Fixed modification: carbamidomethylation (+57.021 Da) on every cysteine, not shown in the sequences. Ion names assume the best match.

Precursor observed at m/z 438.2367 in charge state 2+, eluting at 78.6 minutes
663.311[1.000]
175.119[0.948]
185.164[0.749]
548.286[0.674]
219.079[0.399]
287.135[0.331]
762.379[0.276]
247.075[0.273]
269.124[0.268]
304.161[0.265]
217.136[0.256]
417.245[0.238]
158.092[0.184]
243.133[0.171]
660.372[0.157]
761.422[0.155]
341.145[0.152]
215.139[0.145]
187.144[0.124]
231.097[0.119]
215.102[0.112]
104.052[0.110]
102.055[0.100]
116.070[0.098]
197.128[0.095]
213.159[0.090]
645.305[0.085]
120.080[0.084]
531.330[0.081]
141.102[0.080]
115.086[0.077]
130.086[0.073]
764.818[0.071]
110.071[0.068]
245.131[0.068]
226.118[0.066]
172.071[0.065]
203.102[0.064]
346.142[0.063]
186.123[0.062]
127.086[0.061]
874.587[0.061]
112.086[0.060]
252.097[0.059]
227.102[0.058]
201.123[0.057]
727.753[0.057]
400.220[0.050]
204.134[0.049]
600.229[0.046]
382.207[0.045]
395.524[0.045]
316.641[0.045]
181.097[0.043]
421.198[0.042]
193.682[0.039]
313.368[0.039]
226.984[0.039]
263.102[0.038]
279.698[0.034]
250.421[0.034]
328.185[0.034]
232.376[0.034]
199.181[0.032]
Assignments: 175.119 = y1, 304.161 = y2, 417.245 = y3, 548.286 = y4, 663.311 = y5, 762.379 = y6, 213.159 = b2, 328.185 = b3, 158.092 = y1-NH3, 287.135 = y2-NH3, 400.220 = y3-NH3, 645.305 = y5-H2O, 185.164 = a2, 215.102 = VD internal, 215.139 = IE-CO internal, 217.136 = MI-CO internal, 219.079 = DM-CO internal, 243.133 = IE internal, 245.131 = MI internal, 247.075 = DM internal, 346.142 = VDM internal, 102.055 = imm. E, 104.052 = imm. M, 112.086 = imm. R-NH3
Likeliest peptide: LVDMIER
Posterior probability: 99%
Other contenders: nothing close
Modified residues: none
Intensity explained: 70%
Cleavages seen: 6 of 6
Protein match: RNA helicase (MGAL_10B055358, A0A8B6C6W9)
Organism: Mytilus galloprovincialis
Residues the ladder does not order: none

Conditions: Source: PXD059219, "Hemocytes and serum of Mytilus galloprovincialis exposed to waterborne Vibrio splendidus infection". Sample origin: Mytilus galloprovincialis. The sample: run type: fraction series; material: hemocytes; tmt mix: 5 control and 5 Vibrio splendidus infected pools; fraction: high pH fraction 1. Proteins were cut into peptides with trypsin. The instrument in this experiment was LTQ Orbitrap Elite.